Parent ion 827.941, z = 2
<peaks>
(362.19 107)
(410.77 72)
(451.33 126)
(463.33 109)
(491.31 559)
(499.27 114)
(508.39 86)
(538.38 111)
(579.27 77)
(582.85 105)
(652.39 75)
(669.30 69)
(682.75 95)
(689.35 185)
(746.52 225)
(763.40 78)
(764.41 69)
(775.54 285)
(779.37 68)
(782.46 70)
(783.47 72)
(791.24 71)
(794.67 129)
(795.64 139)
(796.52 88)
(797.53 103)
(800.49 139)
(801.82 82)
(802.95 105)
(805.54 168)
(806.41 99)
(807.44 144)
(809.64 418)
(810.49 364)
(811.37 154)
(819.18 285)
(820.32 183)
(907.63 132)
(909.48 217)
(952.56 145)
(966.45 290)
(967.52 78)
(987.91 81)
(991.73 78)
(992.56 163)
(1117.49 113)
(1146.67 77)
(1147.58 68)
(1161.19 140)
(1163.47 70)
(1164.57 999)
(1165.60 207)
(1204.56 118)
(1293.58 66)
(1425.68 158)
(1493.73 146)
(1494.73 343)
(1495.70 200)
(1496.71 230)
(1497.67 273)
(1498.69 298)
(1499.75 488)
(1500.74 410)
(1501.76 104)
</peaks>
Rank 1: (+304.21)-GEPTGPC(+57.02)NSK(+304.21)
Assignment confidence: 99%
Chemical formula: C57[13C]14H117N15[15N]4O23S; Intensity explained: 36%; Protein match: Junctional cadherin 5-associated protein (JCAD, Q9P266); Protein's organism: Homo sapiens
Peak identities: y8 (1164.57), b2 (491.31), y6 (966.45), p-18^2 (819.18), b5 (746.52), y5 (909.48), y8+i (1165.60), b4 (689.35), y1 (451.33), b9 (1204.56), b8 (1117.49), y2 (538.38), a2 (463.33), b1 (362.19), y8^2 (582.85), y6+i (967.52), y8-18 (1146.67), y3 (652.39), y9 (1293.58)

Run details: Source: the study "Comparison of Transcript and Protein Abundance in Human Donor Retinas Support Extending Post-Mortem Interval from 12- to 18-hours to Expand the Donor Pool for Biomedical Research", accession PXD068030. Sample: Homo sapiens. Sample details: material: retina (macular punch inferior to fovea); mixed in multiplex: post-mortem interval 12 h and 18 h, 7 donors; fraction: high pH fraction 21% acetonitrile. The protein sample was treated with trypsin for digestion. Instrument: Orbitrap Eclipse (fragmentation by CID). Fragment tolerance: 0.5 m/z.